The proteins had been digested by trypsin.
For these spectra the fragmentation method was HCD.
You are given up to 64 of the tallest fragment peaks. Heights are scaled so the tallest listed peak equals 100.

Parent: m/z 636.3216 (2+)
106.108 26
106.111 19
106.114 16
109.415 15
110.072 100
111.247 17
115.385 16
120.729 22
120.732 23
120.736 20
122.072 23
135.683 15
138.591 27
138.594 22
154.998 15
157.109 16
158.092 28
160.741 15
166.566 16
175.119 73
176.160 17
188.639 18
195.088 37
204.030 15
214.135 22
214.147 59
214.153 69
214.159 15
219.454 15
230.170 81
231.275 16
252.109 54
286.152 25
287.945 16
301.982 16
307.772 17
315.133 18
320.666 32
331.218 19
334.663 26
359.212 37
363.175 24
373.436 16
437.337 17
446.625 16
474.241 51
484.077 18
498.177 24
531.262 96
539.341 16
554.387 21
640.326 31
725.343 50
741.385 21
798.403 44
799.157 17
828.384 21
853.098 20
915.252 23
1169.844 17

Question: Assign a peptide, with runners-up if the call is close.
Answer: [TMT6plex]-EDGHGMIQR
Assignment confidence: confident, 99%

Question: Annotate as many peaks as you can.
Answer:
imm H	110.072
y1-18	157.109
y1-17	158.092
y1	175.119
whole tag	230.170
int. GHG	252.109
y2-17	286.152
a1	331.218
b4^2+	334.663
b1	359.212
b5^2+	363.175
b2	474.241
b3	531.262
b5	725.343
y6	741.385
y7	798.403